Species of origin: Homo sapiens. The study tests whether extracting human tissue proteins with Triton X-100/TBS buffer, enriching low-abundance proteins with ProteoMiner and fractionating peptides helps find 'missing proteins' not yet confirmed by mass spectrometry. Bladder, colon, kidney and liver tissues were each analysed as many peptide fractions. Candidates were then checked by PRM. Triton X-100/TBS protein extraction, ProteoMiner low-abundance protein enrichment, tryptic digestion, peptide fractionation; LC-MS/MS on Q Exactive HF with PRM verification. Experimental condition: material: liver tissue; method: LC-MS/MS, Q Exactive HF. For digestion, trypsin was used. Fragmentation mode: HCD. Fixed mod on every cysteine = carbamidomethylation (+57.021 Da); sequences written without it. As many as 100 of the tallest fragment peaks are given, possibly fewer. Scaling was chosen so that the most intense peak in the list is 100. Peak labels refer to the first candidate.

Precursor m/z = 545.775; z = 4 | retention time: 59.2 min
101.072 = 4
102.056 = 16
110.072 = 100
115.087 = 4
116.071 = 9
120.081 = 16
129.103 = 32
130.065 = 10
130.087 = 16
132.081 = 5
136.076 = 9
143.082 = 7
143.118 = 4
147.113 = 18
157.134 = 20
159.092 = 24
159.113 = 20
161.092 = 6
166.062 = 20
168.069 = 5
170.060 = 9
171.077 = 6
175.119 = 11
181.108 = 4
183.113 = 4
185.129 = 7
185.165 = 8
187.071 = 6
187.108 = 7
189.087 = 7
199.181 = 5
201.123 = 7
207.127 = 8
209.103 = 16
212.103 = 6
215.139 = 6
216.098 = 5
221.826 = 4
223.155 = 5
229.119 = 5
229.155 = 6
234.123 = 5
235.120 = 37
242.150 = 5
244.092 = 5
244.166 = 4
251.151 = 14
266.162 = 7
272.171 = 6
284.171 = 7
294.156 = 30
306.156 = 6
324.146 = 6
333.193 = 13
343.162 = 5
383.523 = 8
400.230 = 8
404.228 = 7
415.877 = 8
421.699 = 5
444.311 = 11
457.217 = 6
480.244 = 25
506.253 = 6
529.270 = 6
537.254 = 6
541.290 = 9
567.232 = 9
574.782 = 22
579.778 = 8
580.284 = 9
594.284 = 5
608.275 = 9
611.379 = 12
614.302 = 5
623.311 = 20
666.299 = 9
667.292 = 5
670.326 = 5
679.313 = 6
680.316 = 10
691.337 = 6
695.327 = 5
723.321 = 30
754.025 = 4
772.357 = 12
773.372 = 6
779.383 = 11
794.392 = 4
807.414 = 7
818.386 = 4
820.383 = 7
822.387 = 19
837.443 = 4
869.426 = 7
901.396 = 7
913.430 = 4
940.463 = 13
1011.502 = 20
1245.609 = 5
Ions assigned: y1 +K 147.113, y2 +W 333.193, y3 +A 404.228, y4 +H 541.290, y5 +E 670.326, y7 +AQ 869.426, y8 +A 940.463, y9 +A 1011.502, y9^2+ 506.253, y10^2+ +H 574.782, y10^3+ 383.523, y11 +P 1245.609, y11^2+ 623.311, y11^3+ 415.877, b2 +[Carbamyl]-LH 294.156, b4 +WG 537.254, b5 +G 594.284, b6 +E 723.321, b7 +V 822.387, y1-17 130.087, y11-18^2+ 614.302, a1 129.103, a2 266.162, a6 695.327, a7 794.392, internal-AA-28 115.087, internal-AA 143.082, internal-HA-28 181.108, internal-GE 187.071, internal-EV-28 201.123, internal-HA 209.103, internal-EV 229.119, internal-PH 235.120, internal-GGE 244.092, internal-PHA 306.156, internal-HW 324.146, internal-GGEV 343.162, Q immonium 101.072, E immonium 102.056, H immonium 110.072, W immonium 159.092
Sequence: [Carbamyl]-LHWGGEVIPHAAAQEHAWK (confident)
Modified residues: carbamylation on the N-terminus; Formula: C100H142N30O26; Share of listed intensity explained: 54%; Bond coverage: 15 of 18; Source protein: Bile acid-CoA:amino acid N-acyltransferase (BAAT, Q14032); Organism: Homo sapiens; Precursor neutral mass: 2179.071 Da